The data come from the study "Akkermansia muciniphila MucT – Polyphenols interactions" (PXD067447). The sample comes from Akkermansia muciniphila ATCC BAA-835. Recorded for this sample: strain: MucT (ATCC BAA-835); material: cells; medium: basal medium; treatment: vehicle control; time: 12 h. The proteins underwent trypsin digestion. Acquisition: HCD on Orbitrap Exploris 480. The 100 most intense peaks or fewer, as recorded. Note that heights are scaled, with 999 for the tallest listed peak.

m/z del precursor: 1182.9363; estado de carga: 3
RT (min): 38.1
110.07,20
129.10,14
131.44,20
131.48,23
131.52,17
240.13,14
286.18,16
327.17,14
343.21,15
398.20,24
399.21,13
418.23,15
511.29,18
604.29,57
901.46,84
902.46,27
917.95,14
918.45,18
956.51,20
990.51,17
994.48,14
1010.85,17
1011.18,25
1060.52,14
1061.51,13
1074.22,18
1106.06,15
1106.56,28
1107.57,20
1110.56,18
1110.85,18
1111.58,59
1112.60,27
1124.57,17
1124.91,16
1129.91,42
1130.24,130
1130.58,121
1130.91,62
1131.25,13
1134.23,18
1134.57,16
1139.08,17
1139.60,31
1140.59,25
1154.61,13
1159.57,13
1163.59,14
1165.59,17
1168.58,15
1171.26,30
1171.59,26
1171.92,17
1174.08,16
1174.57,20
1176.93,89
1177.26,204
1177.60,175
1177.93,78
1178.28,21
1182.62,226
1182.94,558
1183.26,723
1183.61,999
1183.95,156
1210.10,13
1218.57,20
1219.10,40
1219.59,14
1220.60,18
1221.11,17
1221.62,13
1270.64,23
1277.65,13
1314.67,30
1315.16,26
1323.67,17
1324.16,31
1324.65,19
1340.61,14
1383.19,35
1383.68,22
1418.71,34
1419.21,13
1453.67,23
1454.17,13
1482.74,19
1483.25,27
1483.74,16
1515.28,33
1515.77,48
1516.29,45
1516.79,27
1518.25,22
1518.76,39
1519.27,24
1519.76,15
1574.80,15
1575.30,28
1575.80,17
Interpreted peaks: 604.29 y5, 901.46 y8 +PSL, 1111.58 y10 +PI, 917.95 y17 2+, 1139.08 y21 2+, 1220.60 y22 2+ +Y, 1515.28 y27 2+, 994.48 b9, 1270.64 b11 +IY, 1323.67 b24 2+, 1314.67 b24-H2O 2+, 1176.93 precursor-H2O 3+, 1182.94 precursor 3+, 110.07 imm. H, 902.46 y8 13C, 918.45 y17 2+ 13C, 1112.60 y10 13C, 1177.26 precursor-H2O 3+ 13C, 1177.60 precursor-H2O 3+ 13C2, 1177.93 precursor-H2O 3+ 13C3, 1183.26 precursor 3+ 13C, 1315.16 b24-H2O 2+ 13C, 1324.16 b24 2+ 13C, 1515.77 y27 2+ 13C, 1516.29 y27 2+ 13C2, 1516.79 y27 2+ 13C3
Interpretation: ETSLSPEHLIYPVFVHEGTGNQPIPSLPGC[Propionamide]TR
ID confidence: 35%